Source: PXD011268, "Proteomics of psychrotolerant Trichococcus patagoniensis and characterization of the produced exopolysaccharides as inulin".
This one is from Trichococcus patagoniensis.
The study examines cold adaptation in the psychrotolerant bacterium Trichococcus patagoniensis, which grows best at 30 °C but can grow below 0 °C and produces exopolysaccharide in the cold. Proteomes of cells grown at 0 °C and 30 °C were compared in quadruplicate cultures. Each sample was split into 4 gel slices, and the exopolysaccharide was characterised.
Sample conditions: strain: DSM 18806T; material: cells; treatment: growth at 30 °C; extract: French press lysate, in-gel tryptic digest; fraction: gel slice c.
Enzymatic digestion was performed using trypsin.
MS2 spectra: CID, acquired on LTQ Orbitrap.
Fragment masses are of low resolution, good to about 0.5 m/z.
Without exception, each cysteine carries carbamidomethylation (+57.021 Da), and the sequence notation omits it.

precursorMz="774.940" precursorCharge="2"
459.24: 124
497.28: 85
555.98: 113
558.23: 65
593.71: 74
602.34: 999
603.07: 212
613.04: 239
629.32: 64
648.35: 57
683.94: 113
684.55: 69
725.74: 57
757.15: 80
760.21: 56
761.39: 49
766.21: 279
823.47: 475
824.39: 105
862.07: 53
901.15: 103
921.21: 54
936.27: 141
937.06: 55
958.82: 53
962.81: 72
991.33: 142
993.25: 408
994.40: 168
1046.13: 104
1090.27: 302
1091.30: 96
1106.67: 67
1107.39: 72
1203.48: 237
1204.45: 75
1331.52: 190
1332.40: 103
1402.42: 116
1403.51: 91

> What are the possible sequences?
[-17.0265]-QAYPLGLGHAVLQAK
Certainty: highly likely

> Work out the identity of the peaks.
459.24 y4 | 497.28 y10 2+ | 555.98 b5 | 558.23 y5 | 602.34 y12 2+ or b12 2+ | 613.04 b6 | 629.32 y6 | 683.94 y13 2+ | 823.47 y8 | 824.39 y8 M+1 | 936.27 y9 | 991.33 b10 | 993.25 y10 | 994.40 y10 M+1 | 1090.27 b11 | 1091.30 b11 M+1 | 1106.67 y11 | 1203.48 y12 or b12 | 1331.52 b13 | 1332.40 b13 M+1 | 1402.42 b14 | 1403.51 b14 M+1

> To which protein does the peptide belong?
UTP--glucose-1-phosphate uridylyltransferase (C8U37_10254, A0A2T5IQ49), residues 103 to 117.

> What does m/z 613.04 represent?
What appears at m/z 613.04 is b6, namely the first 6 residues (QAYPLG), charge 1+.

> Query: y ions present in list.
y4, y5, y6, y8, y9, y10, y11 and y13.